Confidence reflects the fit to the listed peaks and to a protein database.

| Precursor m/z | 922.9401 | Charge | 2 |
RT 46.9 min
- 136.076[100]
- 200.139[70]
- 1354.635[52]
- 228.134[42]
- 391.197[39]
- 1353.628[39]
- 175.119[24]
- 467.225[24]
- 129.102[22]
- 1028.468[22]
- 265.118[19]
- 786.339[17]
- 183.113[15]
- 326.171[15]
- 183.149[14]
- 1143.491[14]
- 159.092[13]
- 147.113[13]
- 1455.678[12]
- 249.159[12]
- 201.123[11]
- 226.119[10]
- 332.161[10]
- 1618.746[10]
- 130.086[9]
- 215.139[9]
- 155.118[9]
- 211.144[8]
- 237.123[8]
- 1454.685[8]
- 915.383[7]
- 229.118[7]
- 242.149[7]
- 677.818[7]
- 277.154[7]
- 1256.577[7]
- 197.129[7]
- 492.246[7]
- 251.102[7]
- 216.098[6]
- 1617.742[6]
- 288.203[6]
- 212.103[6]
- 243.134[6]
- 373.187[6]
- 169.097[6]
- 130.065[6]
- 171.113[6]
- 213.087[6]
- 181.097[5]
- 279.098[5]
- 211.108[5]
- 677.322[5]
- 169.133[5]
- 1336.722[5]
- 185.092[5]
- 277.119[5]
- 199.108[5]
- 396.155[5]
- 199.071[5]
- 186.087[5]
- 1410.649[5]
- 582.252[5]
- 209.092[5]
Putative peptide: NLYTPLDLEGFDYER (near certain)
Modifications: none
Theoretical neutral mass: 1843.8628 Da
Precursor error: +1.5 ppm
Share of listed intensity explained: 77%
Protein match: Methylmalonyl-CoA mutase (Dia5BBH33_14380, A0A8D4UV13)
Measured neutral mass: 1843.866 Da
Identified fragments: [(136.076, "immonium Y"), (200.139, "a2"), (1354.635, "y11 M+1"), (228.134, "b2"), (391.197, "b3"), (1353.628, "y11"), (175.119, "y1"), (467.225, "y3"), (1028.468, "y8"), (265.118, "internal-YT"), (786.339, "y6"), (326.171, "internal-PLD"), (183.149, "internal-PL-CO"), (1143.491, "y9"), (1455.678, "y12 M+1"), (249.159, "internal-LY-CO"), (201.123, "internal-LD-CO"), (1618.746, "y13 M+1"), (215.139, "internal-LE-CO"), (211.144, "internal-PL"), (237.123, "internal-YT-CO"), (1454.685, "y12"), (915.383, "y7"), (229.118, "internal-LD"), (677.818, "y11++ M+1"), (277.154, "internal-LY"), (1256.577, "y10"), (492.246, "b4"), (251.102, "internal-DY-CO"), (1617.742, "y13"), (243.134, "internal-LE"), (373.187, "b3-H2O"), (171.113, "internal-TP-CO"), (181.097, "internal-TP-H2O"), (279.098, "internal-DY"), (211.108, "b2-NH3"), (677.322, "y11++"), (199.108, "internal-TP"), (582.252, "y4")]

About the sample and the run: Proteolytic enzyme: trypsin. Precursors were fragmented using HCD; instrument: Q Exactive.